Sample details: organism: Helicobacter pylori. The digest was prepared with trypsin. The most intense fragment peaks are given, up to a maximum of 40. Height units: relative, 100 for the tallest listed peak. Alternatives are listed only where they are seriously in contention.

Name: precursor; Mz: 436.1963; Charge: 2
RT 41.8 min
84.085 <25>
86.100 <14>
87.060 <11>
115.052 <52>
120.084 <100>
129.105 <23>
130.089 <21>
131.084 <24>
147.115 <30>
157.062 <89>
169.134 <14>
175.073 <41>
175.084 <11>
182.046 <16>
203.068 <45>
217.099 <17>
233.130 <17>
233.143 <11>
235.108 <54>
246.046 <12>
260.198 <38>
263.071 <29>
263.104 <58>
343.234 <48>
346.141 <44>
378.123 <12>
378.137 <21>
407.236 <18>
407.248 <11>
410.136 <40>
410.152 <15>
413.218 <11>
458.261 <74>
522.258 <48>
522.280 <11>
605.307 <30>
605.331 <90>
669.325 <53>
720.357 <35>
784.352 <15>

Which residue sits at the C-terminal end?
K, that is, lysine.

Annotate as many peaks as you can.
m/z 120.084: imm F
m/z 130.089: y1-17
m/z 147.115: y1
m/z 175.073: a2
m/z 203.068: b2
m/z 260.198: y2
m/z 343.234: y3-64
m/z 407.236: y3
m/z 458.261: y4-64
m/z 522.258: y4
m/z 605.331: y5-64
m/z 669.325: y5
m/z 720.357: y6-64
m/z 784.352: y6

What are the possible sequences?
SDFDM[+15.9949]IK
Estimated probability: 99%

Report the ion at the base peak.
At m/z 120.084 the ion is imm F, which denotes the immonium ion of phenylalanine.

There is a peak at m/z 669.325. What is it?
mz=669.325; ion=y5; description=the last 5 residues (FDMIK), charge 1+

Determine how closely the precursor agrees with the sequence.
A theoretical m/z of 436.1969 puts the error at -1.5 ppm.